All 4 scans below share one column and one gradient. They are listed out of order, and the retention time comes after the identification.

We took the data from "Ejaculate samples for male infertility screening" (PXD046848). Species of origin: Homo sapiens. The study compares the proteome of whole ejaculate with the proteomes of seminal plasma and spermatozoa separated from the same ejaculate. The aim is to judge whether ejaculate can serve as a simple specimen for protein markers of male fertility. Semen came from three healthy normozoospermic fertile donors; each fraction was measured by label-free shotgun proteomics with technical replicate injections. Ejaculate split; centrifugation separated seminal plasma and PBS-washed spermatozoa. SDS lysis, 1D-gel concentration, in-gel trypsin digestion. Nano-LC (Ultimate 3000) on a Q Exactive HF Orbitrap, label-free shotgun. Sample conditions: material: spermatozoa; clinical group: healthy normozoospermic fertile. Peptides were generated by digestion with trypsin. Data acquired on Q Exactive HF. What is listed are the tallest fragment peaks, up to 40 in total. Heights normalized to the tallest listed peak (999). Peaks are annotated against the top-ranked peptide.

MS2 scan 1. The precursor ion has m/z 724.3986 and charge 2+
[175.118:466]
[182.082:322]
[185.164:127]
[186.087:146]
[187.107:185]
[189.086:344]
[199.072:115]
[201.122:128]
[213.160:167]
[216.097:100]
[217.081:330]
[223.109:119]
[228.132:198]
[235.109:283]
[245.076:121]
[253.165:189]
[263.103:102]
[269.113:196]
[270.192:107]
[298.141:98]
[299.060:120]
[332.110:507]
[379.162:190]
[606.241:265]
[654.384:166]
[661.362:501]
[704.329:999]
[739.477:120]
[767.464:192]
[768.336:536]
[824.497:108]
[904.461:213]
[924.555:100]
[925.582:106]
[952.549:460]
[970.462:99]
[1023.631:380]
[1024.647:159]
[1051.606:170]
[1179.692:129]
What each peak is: 182.082 y1 +Y | 269.113 y2 +S | 270.192 b2 +IR | 654.384 b6 | 767.464 b7 +I | 824.497 b8 +G | 952.549 b9 +Q | 1051.606 b10 +V | 1179.692 b11 +Q | 379.162 y3-H2O | 253.165 b2-NH3 | 739.477 a7 | 924.555 a9 | 1023.631 a10
Suggested sequence: IRPISSIGQVQSY
Estimated confidence: near certain
Close rivals: n/a
RT (min): 34.4

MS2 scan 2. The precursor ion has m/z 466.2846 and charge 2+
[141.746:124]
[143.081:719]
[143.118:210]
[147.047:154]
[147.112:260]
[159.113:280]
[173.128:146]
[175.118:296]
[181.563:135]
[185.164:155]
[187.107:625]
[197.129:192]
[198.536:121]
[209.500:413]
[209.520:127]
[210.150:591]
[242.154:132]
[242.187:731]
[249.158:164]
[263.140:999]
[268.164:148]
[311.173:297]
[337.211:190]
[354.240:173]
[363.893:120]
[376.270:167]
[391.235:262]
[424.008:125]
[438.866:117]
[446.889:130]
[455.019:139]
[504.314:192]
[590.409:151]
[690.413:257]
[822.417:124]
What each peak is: 263.140 y2 +PF | 391.235 y3 +K | 504.314 y4 +L | 690.413 y6 +SV | 143.081 b2 +AA | 242.154 b3 +V | 311.173 b4-H2O
Suggested sequence: AAVSVLKPF
Estimated confidence: near certain
Close rivals: n/a
RT (min): 42.0

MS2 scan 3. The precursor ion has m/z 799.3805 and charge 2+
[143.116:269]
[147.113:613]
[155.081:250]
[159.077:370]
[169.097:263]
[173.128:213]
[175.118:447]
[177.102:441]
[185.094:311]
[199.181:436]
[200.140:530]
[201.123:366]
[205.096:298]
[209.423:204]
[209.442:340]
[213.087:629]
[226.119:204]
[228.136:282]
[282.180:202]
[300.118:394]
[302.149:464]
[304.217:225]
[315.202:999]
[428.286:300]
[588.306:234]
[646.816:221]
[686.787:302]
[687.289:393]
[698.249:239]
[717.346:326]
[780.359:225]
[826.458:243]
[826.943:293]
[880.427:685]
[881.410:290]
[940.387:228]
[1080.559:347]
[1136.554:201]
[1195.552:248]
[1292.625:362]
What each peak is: 147.113 y1 +K | 315.202 y3 +PA | 428.286 y4 +L | 588.306 y5 +C[Carbamidomethyl] | 717.346 y6 +E | 880.427 y7 +Y | 1080.559 y9 +SL | 1195.552 y10 +D | 1292.625 y11 +P | 646.816 y11++ | 159.077 b2 +SA | 881.410 b8 | 200.140 y2-H2O | 201.123 y2-NH3 | 282.180 int LPA | 300.118 int PDS
Suggested sequence: SAFPDSLYEC[Carbamidomethyl]LPAK
Estimated confidence: near certain
Close rivals: n/a
RT (min): 47.7

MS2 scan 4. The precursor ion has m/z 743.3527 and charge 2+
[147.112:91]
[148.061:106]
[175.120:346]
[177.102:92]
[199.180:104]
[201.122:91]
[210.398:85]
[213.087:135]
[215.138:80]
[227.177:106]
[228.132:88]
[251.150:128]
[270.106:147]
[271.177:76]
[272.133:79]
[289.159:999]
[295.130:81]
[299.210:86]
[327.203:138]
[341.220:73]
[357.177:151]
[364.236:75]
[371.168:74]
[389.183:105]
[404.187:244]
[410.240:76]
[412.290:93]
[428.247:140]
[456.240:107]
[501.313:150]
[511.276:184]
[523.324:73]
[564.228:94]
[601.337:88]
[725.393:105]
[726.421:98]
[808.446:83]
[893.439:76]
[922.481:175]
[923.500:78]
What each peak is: 148.061 y1 +E | 295.130 y2 +F | 564.228 y5 +PDG | 251.150 b2 +IH | 364.236 b3 +I | 511.276 b4 +M[Oxidation] | 808.446 b7 +PSL | 922.481 b8 +N
Suggested sequence: IHIM[Oxidation]PSLNPDGFE
Estimated confidence: near certain
Close rivals: n/a
RT (min): 43.4